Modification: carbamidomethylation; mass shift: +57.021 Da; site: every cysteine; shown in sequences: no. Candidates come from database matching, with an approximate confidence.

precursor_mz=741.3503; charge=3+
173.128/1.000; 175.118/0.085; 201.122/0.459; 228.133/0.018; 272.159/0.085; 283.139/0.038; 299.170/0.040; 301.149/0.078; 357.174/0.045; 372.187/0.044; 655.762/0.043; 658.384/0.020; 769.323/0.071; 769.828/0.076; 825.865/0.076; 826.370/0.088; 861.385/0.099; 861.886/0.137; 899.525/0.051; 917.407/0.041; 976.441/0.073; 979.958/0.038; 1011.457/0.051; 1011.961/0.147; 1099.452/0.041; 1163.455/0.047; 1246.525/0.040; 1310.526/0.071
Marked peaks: [(173.128, "a(2)"), (201.122, "b(2)"), (861.886, "y(15)^2+ M+1"), (861.385, "y(15)^2+"), (826.370, "y(14)^2+ M+1"), (272.159, "b(3)"), (175.118, "y(1)"), (301.149, "internal ATQ"), (825.865, "y(14)^2+"), (769.828, "y(13)^2+ M+1"), (1310.526, "y(11)"), (769.323, "y(13)^2+"), (1011.457, "y(18)^2+"), (1163.455, "y(10)"), (372.187, "internal ATQA"), (655.762, "y(11)^2+"), (1099.452, "y(10)-CH4SO"), (1246.525, "y(11)-CH4SO"), (299.170, "internal ALN"), (283.139, "internal ATQ-H2O"), (228.133, "internal LN")]
Ranked matches:
- TVATQALNIFGDHSDVM(+15.99)ACR, probability 0.90
Modified residues: oxidation on M17
Chemical formula: C92H148N28O32S2
Calculated monoisotopic mass: 2221.0256 Da
Precursor mass error: +1.6 ppm
Share of listed intensity explained: 87%
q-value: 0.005
Measured neutral mass: 2221.029 Da

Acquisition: Peptides were generated by digestion with trypsin. The experiment used Q Exactive as its mass spectrometer.